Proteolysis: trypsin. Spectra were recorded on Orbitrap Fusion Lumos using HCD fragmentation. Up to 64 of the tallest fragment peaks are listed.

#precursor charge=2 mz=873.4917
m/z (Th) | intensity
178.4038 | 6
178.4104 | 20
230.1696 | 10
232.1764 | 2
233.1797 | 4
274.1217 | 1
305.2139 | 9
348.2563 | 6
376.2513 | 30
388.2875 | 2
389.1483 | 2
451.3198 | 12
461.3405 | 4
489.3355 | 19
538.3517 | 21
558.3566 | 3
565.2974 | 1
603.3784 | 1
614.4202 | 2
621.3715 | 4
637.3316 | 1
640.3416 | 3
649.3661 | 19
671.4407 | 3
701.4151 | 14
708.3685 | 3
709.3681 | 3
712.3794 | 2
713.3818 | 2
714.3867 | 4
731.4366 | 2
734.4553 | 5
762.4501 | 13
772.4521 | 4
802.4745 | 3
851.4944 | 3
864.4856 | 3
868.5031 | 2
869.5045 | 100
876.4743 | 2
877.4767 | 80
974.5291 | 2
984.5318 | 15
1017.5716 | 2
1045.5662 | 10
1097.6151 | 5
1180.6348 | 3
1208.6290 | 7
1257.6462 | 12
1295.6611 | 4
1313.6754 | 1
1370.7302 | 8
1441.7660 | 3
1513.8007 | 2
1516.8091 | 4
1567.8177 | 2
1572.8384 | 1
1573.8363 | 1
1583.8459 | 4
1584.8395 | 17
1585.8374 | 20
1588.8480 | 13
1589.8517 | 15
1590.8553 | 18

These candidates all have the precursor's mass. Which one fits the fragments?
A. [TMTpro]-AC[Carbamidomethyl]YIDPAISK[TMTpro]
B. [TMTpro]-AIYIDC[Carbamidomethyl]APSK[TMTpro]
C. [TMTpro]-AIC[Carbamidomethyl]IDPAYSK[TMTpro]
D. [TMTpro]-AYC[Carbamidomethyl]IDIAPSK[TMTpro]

C, namely [TMTpro]-AIC[Carbamidomethyl]IDPAYSK[TMTpro]. Matched b and y ion counts: 6 for A, 8 for B, 18 for C and 6 for D.

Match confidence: 99%
Peak annotations:
274.1217 int(IC[Carbamidomethyl])
305.2139 intact tag
348.2563 a1
376.2513 b1
389.1483 int(C[Carbamidomethyl]ID)
451.3198 y1
461.3405 a2
489.3355 b2
538.3517 y2
621.3715 a3
649.3661 b3
701.4151 y3
734.4553 a4
762.4501 b4
772.4521 y4
851.4944 y5-H2O
864.4856 p-H2O^2+
869.5045 y5
877.4767 b5
974.5291 b6
984.5318 y6
1017.5716 a7
1045.5662 b7
1097.6151 y7
1180.6348 a8
1208.6290 b8
1257.6462 y8
1295.6611 b9
1370.7302 y9